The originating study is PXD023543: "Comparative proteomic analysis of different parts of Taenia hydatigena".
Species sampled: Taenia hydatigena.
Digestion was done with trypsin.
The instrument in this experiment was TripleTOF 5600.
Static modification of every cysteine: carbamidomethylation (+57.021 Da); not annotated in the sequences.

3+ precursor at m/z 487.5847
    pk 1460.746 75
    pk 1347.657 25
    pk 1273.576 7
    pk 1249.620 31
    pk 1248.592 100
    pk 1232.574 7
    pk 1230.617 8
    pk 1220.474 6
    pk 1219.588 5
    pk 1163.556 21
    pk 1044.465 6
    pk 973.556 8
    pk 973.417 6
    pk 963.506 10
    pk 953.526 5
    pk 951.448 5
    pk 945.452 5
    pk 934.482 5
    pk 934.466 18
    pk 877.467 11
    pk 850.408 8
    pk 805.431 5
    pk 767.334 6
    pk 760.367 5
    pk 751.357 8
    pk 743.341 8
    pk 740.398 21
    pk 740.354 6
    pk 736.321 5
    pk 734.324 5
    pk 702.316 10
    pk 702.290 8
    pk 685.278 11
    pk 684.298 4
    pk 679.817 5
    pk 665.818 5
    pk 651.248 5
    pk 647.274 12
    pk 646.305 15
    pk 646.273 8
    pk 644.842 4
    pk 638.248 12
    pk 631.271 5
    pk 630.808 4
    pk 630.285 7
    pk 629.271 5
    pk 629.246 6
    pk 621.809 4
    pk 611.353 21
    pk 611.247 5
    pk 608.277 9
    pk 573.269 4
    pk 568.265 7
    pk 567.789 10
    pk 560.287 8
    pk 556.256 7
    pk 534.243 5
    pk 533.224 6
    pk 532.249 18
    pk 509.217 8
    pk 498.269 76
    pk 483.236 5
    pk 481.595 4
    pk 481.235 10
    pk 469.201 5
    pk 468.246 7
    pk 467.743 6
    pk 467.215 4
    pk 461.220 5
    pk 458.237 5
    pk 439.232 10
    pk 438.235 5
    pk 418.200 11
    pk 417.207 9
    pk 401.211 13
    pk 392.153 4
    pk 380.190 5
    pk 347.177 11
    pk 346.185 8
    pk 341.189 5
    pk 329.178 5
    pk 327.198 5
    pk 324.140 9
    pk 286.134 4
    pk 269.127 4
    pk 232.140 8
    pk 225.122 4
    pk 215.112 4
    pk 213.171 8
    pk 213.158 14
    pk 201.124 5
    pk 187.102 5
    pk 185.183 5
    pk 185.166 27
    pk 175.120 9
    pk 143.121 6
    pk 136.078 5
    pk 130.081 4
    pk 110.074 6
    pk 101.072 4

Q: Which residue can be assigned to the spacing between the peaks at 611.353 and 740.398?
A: Gap 129.045: glutamate (E), residue mass 129.043.

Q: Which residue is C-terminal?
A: R (arginine).

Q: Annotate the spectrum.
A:
175.120,y1 +R
401.211,y3 +PE
498.269,y4 +P
611.353,y5 +L
740.398,y6 +E
877.467,y7 +H
439.232,y7++
934.482,y8 +G
467.743,y8++
567.789,y10++ +AE
1248.592,y11 +N
1347.657,y12 +V
213.158,b2 +LV
327.198,b3 +N
850.408,b8
963.506,b9 +L
481.235,y4-NH3
665.818,y12-NH3++
185.166,a2
110.074,imm. H
468.246,y8++ isotope

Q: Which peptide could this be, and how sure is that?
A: LVNAEGHELPPER (0.99)

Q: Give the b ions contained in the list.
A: b2, b3, b8 and b9.

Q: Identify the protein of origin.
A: Basement membrane-specific heparan sulfate proteoglycan core protein (TcWFU_005152, A0ABR4QRE0, Taenia crassiceps), residues 6814 to 6826.

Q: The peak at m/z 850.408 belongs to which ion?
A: m/z 850.408 is b8: the first 8 residues (LVNAEGHE), charge 1+.